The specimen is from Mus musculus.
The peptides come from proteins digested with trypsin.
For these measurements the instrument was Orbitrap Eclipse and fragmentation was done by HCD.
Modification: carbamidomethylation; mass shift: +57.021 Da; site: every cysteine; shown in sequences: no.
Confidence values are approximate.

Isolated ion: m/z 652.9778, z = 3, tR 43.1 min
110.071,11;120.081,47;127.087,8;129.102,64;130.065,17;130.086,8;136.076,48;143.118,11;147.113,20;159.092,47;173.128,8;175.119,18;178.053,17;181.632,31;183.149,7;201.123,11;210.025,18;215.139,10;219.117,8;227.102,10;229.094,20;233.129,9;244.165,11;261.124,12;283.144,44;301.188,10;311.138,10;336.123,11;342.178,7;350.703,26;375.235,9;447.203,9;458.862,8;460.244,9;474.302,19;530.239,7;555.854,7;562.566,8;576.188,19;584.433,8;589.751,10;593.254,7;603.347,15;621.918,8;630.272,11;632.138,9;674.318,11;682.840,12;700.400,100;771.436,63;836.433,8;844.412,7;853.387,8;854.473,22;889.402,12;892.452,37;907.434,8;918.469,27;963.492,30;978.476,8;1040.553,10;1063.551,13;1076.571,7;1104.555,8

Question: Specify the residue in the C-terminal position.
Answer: R = arginine.

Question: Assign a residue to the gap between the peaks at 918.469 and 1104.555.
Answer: The step is 186.086; tryptophan (W) has residue mass 186.079 and matches it.

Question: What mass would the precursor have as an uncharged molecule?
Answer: (m/z − 1.00728) × 3 = 1955.912 Da.

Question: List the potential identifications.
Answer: STM(+15.99)VGTPYWM(+15.99)APEVVTR
P(correct): 99%

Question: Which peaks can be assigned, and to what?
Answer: 175.119: y1, 375.235: y3, 474.302: y4, 603.347: y5, 700.400: y6, 350.703: y6 2+, 771.436: y7, 918.469: y8, 1104.555: y9, 682.840: y11 2+, 336.123: b3, 593.254: b6, 854.473: y8-CH4SO, 1040.553: y9-CH4SO, 674.318: y11-NH3 2+, 447.203: internal PYW, 136.076: imm Y, 159.092: imm W

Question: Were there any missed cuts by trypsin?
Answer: No site was missed.

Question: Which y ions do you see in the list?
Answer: y1, y3, y4, y5, y6, y7, y8, y9 and y11.

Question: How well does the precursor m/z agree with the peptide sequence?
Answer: m/z calculated: 652.9780. Resulting error: -0.3 ppm.